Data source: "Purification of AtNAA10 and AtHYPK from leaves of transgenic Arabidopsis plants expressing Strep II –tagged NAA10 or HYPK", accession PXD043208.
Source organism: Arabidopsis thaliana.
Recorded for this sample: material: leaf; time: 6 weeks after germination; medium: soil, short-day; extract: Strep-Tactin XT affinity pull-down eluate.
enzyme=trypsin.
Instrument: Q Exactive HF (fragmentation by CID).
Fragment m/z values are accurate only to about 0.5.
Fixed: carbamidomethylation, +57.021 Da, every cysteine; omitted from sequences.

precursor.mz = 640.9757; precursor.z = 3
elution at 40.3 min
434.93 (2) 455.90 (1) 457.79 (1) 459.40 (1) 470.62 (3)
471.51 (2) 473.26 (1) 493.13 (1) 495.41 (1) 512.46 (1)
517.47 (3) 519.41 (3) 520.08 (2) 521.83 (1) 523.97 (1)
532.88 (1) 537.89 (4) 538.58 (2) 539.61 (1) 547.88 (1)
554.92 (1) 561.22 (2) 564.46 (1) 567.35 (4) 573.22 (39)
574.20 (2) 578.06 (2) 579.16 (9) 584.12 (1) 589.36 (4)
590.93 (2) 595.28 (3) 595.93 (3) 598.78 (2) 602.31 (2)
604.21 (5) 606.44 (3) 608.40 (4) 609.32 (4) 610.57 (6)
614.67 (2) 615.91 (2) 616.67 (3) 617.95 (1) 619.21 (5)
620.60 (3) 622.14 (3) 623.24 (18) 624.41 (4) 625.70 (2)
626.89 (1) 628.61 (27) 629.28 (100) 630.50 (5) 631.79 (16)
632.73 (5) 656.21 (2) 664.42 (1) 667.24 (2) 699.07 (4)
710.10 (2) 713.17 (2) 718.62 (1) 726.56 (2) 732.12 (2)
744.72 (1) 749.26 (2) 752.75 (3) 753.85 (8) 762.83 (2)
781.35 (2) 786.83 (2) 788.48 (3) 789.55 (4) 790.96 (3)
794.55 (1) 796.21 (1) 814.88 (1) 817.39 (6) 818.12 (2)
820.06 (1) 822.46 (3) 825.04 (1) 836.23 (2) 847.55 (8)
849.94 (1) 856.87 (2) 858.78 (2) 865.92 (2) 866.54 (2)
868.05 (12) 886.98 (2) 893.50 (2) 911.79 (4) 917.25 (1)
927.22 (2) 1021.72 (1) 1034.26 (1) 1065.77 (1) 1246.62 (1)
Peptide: VSTGASSN[+0.9840]AAKVDGPSSAEGK
Confidence in the match: weak, 45%
Close rivals: none found
Interpreted peaks:
mz,ion
573.22,y12(2+)
817.39,y18(2+)
868.05,y19(2+)
579.16,y19(3+)
595.28,b13(2+)
561.22,y6-NH3